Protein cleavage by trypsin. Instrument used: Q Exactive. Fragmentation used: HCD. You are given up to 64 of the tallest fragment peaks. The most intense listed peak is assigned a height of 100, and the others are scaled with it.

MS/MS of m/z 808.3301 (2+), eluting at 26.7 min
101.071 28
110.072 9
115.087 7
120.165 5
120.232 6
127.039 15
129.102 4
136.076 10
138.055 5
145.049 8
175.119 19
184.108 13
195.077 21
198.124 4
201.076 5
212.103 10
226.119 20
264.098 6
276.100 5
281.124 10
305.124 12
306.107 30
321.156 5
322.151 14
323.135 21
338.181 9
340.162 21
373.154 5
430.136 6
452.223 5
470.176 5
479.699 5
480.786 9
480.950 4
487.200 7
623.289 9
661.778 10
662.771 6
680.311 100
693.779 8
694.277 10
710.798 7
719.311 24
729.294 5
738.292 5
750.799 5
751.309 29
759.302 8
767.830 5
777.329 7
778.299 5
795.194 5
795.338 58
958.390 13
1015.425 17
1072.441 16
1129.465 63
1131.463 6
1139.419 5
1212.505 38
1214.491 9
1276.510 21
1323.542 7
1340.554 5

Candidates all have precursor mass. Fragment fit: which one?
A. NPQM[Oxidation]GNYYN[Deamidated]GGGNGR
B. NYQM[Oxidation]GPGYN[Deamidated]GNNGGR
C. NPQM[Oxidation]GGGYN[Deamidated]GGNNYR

(C)

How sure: near certain, 99%
Peak identities: 680.311 y(6) | 1129.465 y(11) | 795.338 y(7) | 1212.505 y(12)-CH4SO | 751.309 y(14)++ | 101.071 imm Q | 719.311 y(14)-CH4SO++ | 1276.510 y(12) | 340.162 b(3) | 195.077 b(2)-NH3 | 323.135 b(3)-NH3 | 226.119 internal PQ | 175.119 y(1) | 1015.425 y(9) | 1072.441 y(10) | 322.151 b(3)-H2O | 184.108 a(2) | 958.390 y(8) | 212.103 b(2) | 136.076 imm Y | 694.277 y(13)-NH3++ | 338.181 y(2) | 623.289 y(5) | 487.200 b(4) | 1340.554 y(13)-CH4SO | 373.154 internal PQM[Oxidation] | 479.699 y(8)++ | 778.299 y(7)-NH3 | 276.100 internal QM[Oxidation] | 452.223 y(3) | 321.156 y(2)-NH3 | 470.176 b(4)-NH3 | 198.124 internal PQ-CO